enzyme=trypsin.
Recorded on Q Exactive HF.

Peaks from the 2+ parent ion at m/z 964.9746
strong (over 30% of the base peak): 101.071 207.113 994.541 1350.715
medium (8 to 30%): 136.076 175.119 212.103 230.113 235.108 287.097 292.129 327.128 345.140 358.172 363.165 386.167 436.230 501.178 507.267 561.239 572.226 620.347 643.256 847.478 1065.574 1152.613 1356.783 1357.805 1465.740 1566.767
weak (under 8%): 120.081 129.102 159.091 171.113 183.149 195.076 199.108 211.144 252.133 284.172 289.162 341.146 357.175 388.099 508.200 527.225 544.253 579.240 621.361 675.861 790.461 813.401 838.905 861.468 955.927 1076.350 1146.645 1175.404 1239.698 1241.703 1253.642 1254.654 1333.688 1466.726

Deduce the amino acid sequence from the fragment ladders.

With m/z 964.9746 and charge 2+, the precursor has a neutral mass of 1927.935 Da.

The y ladder begins at 19.018 (water plus a proton) and is read from the C-terminus:
y1 175.119: +156.101 = R
y2 289.162: +114.043 = N
y3 436.230: +147.068 = F
y4 507.267: +71.037 = A
y5 620.347: +113.080 = L/I
y7 790.461: +170.114 = a gap, perhaps A + V, or G + L/I
y8 847.478: +57.017 = G
y9 994.541: +147.063 = F
y10 1065.574: +71.033 = A
y11 1152.613: +87.039 = S
y13 1350.715: +198.102 = a gap, perhaps P + T
y14 1465.740: +115.025 = D
Going from the last y ion to the whole peptide (MH+): 463.20 = an unassigned stretch

b series from the N-terminal end, starting value H+ (1.007):
b2 235.108: +234.101 = a gap, perhaps A + Y, or F + S, or H + P
b3 363.165: +128.057 = Q
b5 579.240: +216.075 = a gap, perhaps C + L/I, or D + T, or E + S

Given the precursor mass, the b ion at 363.165 and the y ion at 1465.740 break bonds that are 101.04 apart: T

So far the sequence reads <gap 234.101>QTD<gap 198.102>SAFG<gap 170.114>LAFNR, with masses in place of the unread parts. L stands for leucine or isoleucine, which have the same mass.

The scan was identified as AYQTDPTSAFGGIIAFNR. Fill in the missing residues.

- AY: calculated 234.100, observed 234.101
- PT: calculated 198.100, observed 198.102
- GI: calculated 170.106, observed 170.114
The peptide's calculated mass is 1927.943 Da.

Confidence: 99%
Assignments: 101.071 (immonium Q); 120.081 (immonium F); 136.076 (immonium Y); 171.113 (GI internal); 175.119 (y1); 199.108 (PT internal); 207.113 (a2); 212.103 (QT-H2O internal); 230.113 (QT internal); 235.108 (b2); 289.162 (y2); 292.129 (YQ internal); 327.128 (QTD-H2O internal); 345.140 (QTD internal); 357.175 (PTSA internal); 363.165 (b3); 436.230 (y3); 507.267 (y4); 508.200 (YQTD internal); 579.240 (b5); 620.347 (y5); 675.861 (y13++); 790.461 (y7); 847.478 (y8); 994.541 (y9); 1065.574 (y10); 1152.613 (y11); 1333.688 (y13-NH3); 1350.715 (y13); 1465.740 (y14)